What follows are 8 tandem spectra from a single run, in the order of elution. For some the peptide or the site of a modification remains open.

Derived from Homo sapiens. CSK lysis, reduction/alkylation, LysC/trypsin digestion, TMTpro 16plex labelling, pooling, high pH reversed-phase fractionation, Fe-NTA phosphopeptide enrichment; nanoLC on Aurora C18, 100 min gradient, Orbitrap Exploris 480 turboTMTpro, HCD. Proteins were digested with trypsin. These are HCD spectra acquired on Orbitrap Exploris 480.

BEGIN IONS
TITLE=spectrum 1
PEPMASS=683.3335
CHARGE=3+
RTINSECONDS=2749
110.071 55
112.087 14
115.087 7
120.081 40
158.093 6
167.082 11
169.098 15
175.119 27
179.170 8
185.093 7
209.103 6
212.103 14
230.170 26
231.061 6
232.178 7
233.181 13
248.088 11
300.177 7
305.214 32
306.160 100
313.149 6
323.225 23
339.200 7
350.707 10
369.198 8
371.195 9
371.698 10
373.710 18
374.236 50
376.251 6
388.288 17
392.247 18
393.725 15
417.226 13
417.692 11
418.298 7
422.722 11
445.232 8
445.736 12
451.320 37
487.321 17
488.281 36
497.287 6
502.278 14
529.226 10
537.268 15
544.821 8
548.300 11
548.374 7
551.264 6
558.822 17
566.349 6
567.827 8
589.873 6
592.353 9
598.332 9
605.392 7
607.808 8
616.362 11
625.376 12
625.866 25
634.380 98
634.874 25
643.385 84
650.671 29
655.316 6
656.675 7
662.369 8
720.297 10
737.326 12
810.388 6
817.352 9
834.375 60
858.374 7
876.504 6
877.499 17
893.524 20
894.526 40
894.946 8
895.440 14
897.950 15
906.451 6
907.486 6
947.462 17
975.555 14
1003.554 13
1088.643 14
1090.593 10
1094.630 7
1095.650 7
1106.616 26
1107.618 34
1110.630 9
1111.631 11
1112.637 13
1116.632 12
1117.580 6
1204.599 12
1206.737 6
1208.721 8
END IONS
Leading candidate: [TMTpro]-RSES[Phospho]SGILPNTTDMR [0.95]
Identified fragments: 112.087 [imm. R-NH3], 158.093 [y(1)-NH3], 175.119 [y(1)], 305.214 [cleaved tag], 306.160 [y(2)], 313.149 [int. PNT], 339.200 [b(3)²⁺], 373.710 [b(4)-H3PO4²⁺], 417.226 [b(5)-H3PO4²⁺], 417.692 [y(7)²⁺], 445.736 [b(6)-H3PO4²⁺], 502.278 [b(7)-H3PO4²⁺], 529.226 [int. PNTTD], 551.264 [b(7)²⁺], 558.822 [b(8)-H3PO4²⁺], 607.808 [b(8)²⁺], 650.671 [p-H3PO4³⁺], 720.297 [y(6)-NH3], 737.326 [y(6)], 817.352 [y(7)-NH3], 834.375 [y(7)], 947.462 [y(8)], 1003.554 [b(7)-H3PO4], 1116.632 [b(8)-H3PO4], 1204.599 [y(11)]

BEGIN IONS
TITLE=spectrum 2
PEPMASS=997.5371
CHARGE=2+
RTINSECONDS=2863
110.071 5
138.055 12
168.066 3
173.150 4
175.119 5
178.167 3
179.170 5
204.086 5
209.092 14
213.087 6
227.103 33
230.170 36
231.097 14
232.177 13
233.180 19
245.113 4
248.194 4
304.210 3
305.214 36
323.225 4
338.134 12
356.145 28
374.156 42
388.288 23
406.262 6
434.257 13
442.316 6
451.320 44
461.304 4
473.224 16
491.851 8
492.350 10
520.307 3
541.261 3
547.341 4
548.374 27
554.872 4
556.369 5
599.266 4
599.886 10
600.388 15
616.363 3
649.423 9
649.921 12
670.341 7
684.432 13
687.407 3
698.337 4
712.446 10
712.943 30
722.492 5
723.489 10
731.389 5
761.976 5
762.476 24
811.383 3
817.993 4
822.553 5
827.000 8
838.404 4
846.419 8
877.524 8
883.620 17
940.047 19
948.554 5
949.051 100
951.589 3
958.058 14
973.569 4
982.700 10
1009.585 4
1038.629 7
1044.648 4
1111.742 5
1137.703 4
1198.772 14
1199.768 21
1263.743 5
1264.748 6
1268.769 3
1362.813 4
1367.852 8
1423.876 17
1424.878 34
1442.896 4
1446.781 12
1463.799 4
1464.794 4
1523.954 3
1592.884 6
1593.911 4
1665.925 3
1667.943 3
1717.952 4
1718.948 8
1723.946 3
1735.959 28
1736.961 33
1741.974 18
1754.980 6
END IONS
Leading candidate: [Acetyl]-TTEVGS[Phospho]VSEVK[TMTpro]K[TMTpro] [0.99]
Identified fragments: 227.103 [b(2)-H2O], 245.113 [b(2)], 305.214 [cleaved tag], 356.145 [b(3)-H2O], 374.156 [b(3)], 451.320 [y(1)], 473.224 [b(4)], 599.266 [b(6)-H3PO4], 649.423 [y(6)²⁺], 649.921 [y(6)²⁺ iso1], 698.337 [b(7)-H3PO4], 712.446 [y(8)-H3PO4²⁺], 761.976 [y(9)-H3PO4²⁺], 883.620 [y(2)], 948.554 [p-H3PO4²⁺], 982.700 [y(3)], 1111.742 [y(4)], 1198.772 [y(5)], 1199.768 [y(5) iso1], 1423.876 [y(8)-H3PO4]

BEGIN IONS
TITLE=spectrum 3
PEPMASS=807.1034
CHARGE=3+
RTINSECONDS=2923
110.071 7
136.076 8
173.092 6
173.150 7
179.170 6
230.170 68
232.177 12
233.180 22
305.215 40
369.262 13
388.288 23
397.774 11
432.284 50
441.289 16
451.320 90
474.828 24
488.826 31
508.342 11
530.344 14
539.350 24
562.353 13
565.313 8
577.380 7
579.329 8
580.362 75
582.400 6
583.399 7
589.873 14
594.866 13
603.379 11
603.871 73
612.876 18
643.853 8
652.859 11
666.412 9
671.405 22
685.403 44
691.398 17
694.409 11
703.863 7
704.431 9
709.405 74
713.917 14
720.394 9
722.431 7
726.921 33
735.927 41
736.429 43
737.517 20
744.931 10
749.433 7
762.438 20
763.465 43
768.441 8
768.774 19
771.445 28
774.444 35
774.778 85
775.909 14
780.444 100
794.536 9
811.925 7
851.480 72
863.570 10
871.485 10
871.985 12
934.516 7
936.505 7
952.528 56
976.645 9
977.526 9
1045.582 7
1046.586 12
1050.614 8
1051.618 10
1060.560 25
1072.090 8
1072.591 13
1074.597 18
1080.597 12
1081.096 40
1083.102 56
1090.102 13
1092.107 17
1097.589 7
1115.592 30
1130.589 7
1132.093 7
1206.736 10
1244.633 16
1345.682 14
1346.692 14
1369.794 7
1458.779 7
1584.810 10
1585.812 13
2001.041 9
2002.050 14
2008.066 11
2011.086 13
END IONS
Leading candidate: [TMTpro]-K[TMTpro]GS[Phospho]ITEYTAAEEK[TMTpro] [0.99]
Identified fragments: 136.076 [imm. Y], 173.092 [int. TA], 305.215 [cleaved tag], 369.262 [b(1)²⁺], 397.774 [b(2)²⁺], 432.284 [b(3)-H3PO4²⁺], 451.320 [y(1)], 488.826 [b(4)-H3PO4²⁺], 539.350 [b(5)-H3PO4²⁺], 562.353 [y(2)-H2O], 579.329 [b(5)-H2O²⁺], 580.362 [y(2)], 603.871 [b(6)-H3PO4²⁺], 643.853 [b(6)-H2O²⁺], 652.859 [b(6)²⁺], 685.403 [b(7)-H3PO4²⁺], 691.398 [y(3)-H2O], 709.405 [y(3)], 735.927 [b(8)-H3PO4²⁺], 736.429 [b(8)-H3PO4²⁺ iso1], 737.517 [b(1)], 762.438 [y(4)-H2O], 771.445 [b(9)-H3PO4²⁺], 774.444 [p-H3PO4³⁺], 774.778 [p-H3PO4³⁺ iso1], 775.909 [b(8)-H2O²⁺], 780.444 [y(4)], 794.536 [b(2)], 811.925 [b(9)-NH3²⁺], 851.480 [y(5)], 871.485 [b(11)-H3PO4²⁺], 871.985 [b(11)-H3PO4²⁺ iso1], 934.516 [y(6)-H2O], 952.528 [y(6)], 976.645 [b(4)-H3PO4], 1097.589 [y(7)-H2O], 1115.592 [y(7)], 1206.736 [b(6)-H3PO4], 1244.633 [y(8)], 1345.682 [y(9)], 1346.692 [y(9) iso1], 1369.794 [b(7)-H3PO4], 1584.810 [y(12)-H3PO4], 1585.812 [y(12)-H3PO4 iso1]

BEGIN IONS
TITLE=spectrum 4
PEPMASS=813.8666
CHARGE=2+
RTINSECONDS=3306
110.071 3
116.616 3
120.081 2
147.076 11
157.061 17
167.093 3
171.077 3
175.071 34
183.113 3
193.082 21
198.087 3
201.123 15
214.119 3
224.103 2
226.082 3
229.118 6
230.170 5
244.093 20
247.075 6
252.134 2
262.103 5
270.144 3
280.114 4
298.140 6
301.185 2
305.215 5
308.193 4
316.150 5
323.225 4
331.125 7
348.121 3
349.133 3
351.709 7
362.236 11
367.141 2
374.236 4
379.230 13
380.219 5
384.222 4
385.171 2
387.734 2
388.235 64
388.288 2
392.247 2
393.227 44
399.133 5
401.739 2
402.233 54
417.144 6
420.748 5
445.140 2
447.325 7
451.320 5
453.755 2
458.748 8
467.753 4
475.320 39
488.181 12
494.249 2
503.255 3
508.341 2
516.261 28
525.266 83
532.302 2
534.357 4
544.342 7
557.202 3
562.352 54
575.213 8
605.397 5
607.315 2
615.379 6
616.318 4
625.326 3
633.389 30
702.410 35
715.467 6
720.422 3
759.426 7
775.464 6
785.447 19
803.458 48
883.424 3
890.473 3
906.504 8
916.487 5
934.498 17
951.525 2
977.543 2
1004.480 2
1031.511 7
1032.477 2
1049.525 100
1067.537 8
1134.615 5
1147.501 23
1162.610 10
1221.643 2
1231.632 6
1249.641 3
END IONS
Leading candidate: [TMTpro]-GLSAS[Phospho]TMDLSSSS [0.65]; alternatively [TMTpro]-GLSAST[Phospho]MDLSSSS [0.35]
Localization is not certain.
Identified fragments, assuming the first: 175.071 [y(2)-H2O], 183.113 [int. LS-H2O], 193.082 [y(2)], 201.123 [int. LS], 229.118 [int. DL], 247.075 [int. MD], 262.103 [y(3)-H2O], 280.114 [y(3)], 298.140 [int. DLS-H2O], 305.215 [cleaved tag], 316.150 [int. DLS], 348.121 [int. TMD], 349.133 [y(4)-H2O], 362.236 [b(1)], 447.325 [a(2)], 475.320 [b(2)], 534.357 [a(3)], 544.342 [b(3)-H2O], 562.352 [b(3)], 605.397 [a(4)], 615.379 [b(4)-H2O], 633.389 [b(4)], 702.410 [b(5)-H3PO4], 803.458 [b(6)-H3PO4], 883.424 [b(6)-H2O], 934.498 [b(7)-H3PO4], 1004.480 [a(7)], 1032.477 [b(7)], 1049.525 [b(8)-H3PO4], 1147.501 [b(8)], 1162.610 [b(9)-H3PO4], 1249.641 [b(10)-H3PO4]

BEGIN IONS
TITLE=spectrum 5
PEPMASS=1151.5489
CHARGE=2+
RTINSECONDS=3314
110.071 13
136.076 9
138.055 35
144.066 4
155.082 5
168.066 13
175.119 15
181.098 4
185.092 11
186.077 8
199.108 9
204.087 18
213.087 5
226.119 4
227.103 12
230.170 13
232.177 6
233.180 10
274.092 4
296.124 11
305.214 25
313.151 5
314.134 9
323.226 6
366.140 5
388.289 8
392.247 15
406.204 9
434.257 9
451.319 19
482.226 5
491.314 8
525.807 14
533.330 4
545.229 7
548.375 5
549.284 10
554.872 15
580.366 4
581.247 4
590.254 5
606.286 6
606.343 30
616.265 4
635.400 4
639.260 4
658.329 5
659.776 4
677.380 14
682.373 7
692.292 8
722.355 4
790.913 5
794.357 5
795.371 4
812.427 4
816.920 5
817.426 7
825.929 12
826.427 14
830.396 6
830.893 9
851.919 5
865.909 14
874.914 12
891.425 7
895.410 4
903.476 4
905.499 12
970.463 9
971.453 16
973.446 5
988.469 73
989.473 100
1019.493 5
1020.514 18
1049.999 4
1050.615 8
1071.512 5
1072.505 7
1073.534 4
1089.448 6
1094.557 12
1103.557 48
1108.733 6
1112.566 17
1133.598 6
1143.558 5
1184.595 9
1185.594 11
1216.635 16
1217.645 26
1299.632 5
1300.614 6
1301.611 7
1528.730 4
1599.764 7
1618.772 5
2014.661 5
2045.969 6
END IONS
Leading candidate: [TMTpro]-SVDALDDLT[Phospho]PPSTAESGSR [0.90]
Identified fragments: 175.119 [y(1)], 305.214 [cleaved tag], 392.247 [b(1)], 406.204 [y(4)], 491.314 [b(2)], 606.286 [y(6)], 606.343 [b(3)], 677.380 [b(4)], 794.357 [y(8)], 891.425 [y(9)], 905.499 [b(6)], 970.463 [y(10)-H2O], 971.453 [y(10)-NH3], 988.469 [y(10)], 1020.514 [b(7)], 1071.512 [y(11)-H3PO4], 1133.598 [b(8)], 1184.595 [y(12)-H3PO4], 1185.594 [y(12)-H3PO4 iso1], 1216.635 [b(9)-H3PO4], 1299.632 [y(13)-H3PO4]

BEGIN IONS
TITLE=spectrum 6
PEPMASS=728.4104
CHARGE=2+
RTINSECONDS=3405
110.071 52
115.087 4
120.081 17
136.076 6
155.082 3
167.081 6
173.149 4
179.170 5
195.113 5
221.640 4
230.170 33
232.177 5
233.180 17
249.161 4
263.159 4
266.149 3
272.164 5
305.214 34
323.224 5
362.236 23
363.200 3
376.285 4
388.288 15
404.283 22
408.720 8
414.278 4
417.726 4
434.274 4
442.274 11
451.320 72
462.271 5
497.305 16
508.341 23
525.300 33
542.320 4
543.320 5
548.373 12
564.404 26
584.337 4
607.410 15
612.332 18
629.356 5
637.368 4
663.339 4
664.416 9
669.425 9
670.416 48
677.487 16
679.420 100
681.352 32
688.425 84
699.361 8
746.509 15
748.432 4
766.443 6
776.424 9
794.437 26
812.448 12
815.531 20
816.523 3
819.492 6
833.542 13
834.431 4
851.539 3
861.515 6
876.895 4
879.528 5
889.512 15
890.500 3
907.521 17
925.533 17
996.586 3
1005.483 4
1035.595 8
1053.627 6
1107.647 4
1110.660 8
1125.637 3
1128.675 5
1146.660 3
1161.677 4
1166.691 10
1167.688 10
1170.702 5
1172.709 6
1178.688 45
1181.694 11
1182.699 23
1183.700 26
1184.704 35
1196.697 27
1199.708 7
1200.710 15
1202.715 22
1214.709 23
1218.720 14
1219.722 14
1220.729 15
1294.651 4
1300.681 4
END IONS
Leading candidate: [TMTpro]-GYSS[Phospho]LLK[TMTpro] [0.99]
Identified fragments: 136.076 [imm. Y], 305.214 [cleaved tag], 362.236 [b(1)], 451.320 [y(1)], 497.305 [a(2)], 525.300 [b(2)], 564.404 [y(2)], 584.337 [a(3)], 612.332 [b(3)], 677.487 [y(3)], 679.420 [p-H3PO4²⁺], 681.352 [b(4)-H3PO4], 746.509 [y(4)-H3PO4], 794.437 [b(5)-H3PO4], 833.542 [y(5)-H3PO4], 907.521 [b(6)-H3PO4]

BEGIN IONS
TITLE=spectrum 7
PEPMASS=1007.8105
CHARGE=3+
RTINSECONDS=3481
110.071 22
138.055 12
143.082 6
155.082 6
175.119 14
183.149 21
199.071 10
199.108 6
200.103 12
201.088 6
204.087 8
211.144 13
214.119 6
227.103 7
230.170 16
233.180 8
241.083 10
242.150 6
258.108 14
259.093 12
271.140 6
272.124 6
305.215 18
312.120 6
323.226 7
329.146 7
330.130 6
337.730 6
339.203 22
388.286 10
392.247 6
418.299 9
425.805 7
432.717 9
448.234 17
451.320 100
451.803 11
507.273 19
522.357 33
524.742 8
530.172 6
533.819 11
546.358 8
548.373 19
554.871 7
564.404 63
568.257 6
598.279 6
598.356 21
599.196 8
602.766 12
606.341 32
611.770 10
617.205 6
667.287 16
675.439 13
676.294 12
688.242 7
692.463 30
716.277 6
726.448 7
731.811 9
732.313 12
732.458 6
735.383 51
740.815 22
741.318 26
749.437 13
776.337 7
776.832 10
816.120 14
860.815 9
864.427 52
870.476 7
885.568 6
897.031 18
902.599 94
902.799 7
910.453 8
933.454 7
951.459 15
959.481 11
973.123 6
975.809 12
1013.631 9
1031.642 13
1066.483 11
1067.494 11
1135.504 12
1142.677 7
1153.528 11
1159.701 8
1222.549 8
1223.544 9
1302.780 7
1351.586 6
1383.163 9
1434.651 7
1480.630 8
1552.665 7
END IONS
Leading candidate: [TMTpro]-SDVEESDS[Phospho]SEEAAAAQEPLQLK[TMTpro] [0.70]; alternatively [TMTpro]-SDVEESDSS[Phospho]EEAAAAQEPLQLK[TMTpro] [0.20]
Localization is not certain.
Identified fragments, assuming the first: 143.082 [int. AA], 183.149 [int. PL-CO], 199.108 [int. EP-CO], 200.103 [int. AQ], 201.088 [int. EA], 211.144 [int. PL], 214.119 [int. AAA], 227.103 [int. EP], 241.083 [int. EE-H2O], 242.150 [int. LQ], 258.108 [int. QE], 259.093 [int. EE], 271.140 [int. AAQ], 272.124 [int. EAA], 305.215 [cleaved tag], 312.120 [int. EEA-H2O], 329.146 [int. AQE], 330.130 [int. EEA], 339.203 [int. PLQ], 392.247 [b(1)], 451.320 [y(1)], 451.803 [y(5)²⁺], 507.273 [b(2)], 564.404 [y(2)], 606.341 [b(3)], 675.439 [y(3)-NH3], 692.463 [y(3)], 735.383 [b(4)], 864.427 [b(5)], 885.568 [y(5)-NH3], 902.599 [y(5)], 933.454 [b(6)-H2O], 951.459 [b(6)], 1013.631 [y(6)-H2O], 1031.642 [y(6)], 1066.483 [b(7)], 1067.494 [b(7) iso1], 1135.504 [b(8)-H3PO4], 1142.677 [y(7)-NH3], 1159.701 [y(7)], 1222.549 [b(9)-H3PO4], 1223.544 [b(9)-H3PO4 iso1], 1351.586 [b(10)-H3PO4], 1480.630 [b(11)-H3PO4]

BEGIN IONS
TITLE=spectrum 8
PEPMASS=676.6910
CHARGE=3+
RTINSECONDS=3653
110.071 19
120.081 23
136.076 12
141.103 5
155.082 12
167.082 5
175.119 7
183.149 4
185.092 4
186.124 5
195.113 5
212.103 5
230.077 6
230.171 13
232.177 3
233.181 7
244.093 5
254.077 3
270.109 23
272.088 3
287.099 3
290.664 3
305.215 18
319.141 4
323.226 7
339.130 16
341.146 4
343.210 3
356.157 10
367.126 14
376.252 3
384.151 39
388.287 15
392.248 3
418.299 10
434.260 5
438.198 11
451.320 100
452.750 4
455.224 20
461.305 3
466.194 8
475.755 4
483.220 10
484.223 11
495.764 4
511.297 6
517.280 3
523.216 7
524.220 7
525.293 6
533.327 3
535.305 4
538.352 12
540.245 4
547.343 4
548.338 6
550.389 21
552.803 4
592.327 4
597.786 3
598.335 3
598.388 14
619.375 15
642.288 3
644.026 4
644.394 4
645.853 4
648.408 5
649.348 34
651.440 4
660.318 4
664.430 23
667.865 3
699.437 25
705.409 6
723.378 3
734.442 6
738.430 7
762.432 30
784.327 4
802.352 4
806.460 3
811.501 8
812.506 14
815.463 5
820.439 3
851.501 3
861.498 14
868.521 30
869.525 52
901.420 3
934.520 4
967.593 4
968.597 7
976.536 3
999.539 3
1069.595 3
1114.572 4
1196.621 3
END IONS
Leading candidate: [TMTpro]-TENLVDS[Phospho]SVTFK[TMTpro] [0.50]; alternatively [TMTpro]-TENLVDSS[Phospho]VTFK[TMTpro] [0.45]
Localization is not certain.
Identified fragments, assuming the first: 120.081 [imm. F], 305.215 [cleaved tag], 451.320 [y(1)], 535.305 [b(2)], 598.388 [y(2)], 644.026 [p-H3PO4³⁺], 649.348 [b(3)], 699.437 [y(3)], 734.442 [a(4)], 762.432 [b(4)], 861.498 [b(5)], 976.536 [b(6)], 1069.595 [y(7)-H3PO4]